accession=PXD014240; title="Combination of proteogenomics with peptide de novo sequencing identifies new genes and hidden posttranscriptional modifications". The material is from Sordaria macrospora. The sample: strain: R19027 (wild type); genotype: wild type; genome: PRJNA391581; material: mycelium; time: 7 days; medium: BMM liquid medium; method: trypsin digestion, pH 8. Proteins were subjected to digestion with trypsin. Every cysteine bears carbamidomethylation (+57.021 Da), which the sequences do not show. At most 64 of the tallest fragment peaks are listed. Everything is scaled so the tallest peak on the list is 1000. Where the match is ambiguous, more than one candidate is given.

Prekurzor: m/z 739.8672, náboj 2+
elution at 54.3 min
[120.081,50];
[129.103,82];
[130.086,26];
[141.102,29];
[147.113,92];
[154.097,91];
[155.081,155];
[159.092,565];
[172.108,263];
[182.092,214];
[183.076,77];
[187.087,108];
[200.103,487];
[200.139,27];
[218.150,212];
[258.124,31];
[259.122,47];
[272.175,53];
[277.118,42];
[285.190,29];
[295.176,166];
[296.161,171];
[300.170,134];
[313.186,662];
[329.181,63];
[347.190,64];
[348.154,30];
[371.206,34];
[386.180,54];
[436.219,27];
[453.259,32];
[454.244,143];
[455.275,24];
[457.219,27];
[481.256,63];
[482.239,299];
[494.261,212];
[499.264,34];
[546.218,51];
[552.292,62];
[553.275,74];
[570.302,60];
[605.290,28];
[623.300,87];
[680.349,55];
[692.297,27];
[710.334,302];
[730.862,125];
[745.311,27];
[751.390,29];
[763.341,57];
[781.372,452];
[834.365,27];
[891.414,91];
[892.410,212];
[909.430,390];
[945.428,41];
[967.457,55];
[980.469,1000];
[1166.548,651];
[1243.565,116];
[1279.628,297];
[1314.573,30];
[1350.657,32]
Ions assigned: immonium F at 120.081 | y1-H2O at 129.103 | y1-NH3 at 130.086 | y1 at 147.113 | immonium W at 159.092 | a2 at 172.108 | b2-H2O at 182.092 | b2-NH3 at 183.076 | b2 at 200.103 | y2-H2O at 200.139 | y2 at 218.150 | internal WA at 258.124 | internal LW-CO at 272.175 | internal EF at 277.118 | a3 at 285.190 | b3-H2O at 295.176 | b3-NH3 at 296.161 | internal LW at 300.170 | b3 at 313.186 | y3-H2O at 329.181 | y3 at 347.190 | internal FEA at 348.154 | internal ALW at 371.206 | internal WAQ at 386.180 | internal WAQA at 457.219 | b4-H2O at 481.256 | b4-NH3 at 482.239 | y4 at 494.261 | b4 at 499.264 | b5-H2O at 552.292 | b5-NH3 at 553.275 | b5 at 570.302 | y5-H2O at 605.290 | y5 at 623.300 | b6-H2O at 680.349 | y6 at 710.334 | precursor-H2O++ at 730.862 | b7-H2O at 751.390 | y7 at 781.372 | y8-H2O at 891.414 | y8-NH3 at 892.410 | y8 at 909.430 | b9-H2O at 967.457 | y9 at 980.469 | y10 at 1166.548 | b11-H2O at 1243.565 | y11 at 1279.628 | y12 at 1350.657
Assignment: QALWAQASEFEAK, probability 99%
Modifications: none
Elemental formula: C67H99N17O21
Calculated monoisotopic mass: 1477.7201 Da
Mass error: -0.2 ppm
Backbone bonds with an ion: 12 of 12
Organism: Sordaria macrospora
Precursor neutral mass: 1477.720 Da
Residues the ladder does not order: none